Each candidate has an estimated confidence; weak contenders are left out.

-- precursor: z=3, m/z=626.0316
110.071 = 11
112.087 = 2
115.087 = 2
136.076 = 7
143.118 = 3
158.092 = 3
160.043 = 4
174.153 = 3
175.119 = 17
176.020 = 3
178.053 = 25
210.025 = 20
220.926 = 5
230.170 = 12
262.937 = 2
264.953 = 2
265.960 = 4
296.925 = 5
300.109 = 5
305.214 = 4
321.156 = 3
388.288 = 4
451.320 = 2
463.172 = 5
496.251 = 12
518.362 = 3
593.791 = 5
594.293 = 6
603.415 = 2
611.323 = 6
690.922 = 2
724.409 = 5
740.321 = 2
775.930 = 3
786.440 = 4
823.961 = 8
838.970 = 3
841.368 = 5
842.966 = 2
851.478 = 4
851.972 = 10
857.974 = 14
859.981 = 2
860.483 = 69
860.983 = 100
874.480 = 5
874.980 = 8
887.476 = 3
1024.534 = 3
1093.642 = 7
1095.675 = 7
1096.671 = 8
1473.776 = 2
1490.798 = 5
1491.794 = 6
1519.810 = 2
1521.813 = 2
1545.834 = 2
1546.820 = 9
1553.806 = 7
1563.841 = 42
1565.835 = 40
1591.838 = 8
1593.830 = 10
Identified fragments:
mz,ion
112.087,imm R-NH3
136.076,imm Y
143.118,a2
158.092,y1-NH3
175.119,y1
305.214,intact tag
321.156,y2-NH3
496.251,y4
518.362,b4^2
603.415,b3
690.922,b7^2
740.321,y6
841.368,y7
842.966,b10-NH3^2
Putative IDs:
  GIK[TMTpro]K[TMTpro]TDEGTYR (strong)
Chemical formula: C70[13C]14H140N18[15N]4O25; Bond coverage: 5 of 10; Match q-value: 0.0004; Source protein: Neural cell adhesion molecule 1 (Ncam1, P13595); Observed mass: 1875.073 Da; Stretches of unproven order: G1-K3, D6-E7, G8-Y10

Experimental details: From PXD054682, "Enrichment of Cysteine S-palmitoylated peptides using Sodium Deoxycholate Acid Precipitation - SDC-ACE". Species in the dataset: Acyrthosiphon pisum and Mus musculus. Sample details: material: tissue membrane protein fraction (pooled TMT mix of six tissues); tmt channels: kidney, heart, brain, liver, brown adipose tissue, white adipose tissue (2 replicates each), tissue mixture; extract: SDC-ACE enriched de-palmitoylated peptides; method: TMTpro labelling, high pH RP fractionation, Orbitrap Exploris 480, HCD; fraction: high pH fraction 05. Proteins were subjected to digestion with trypsin. The fragments were produced by HCD.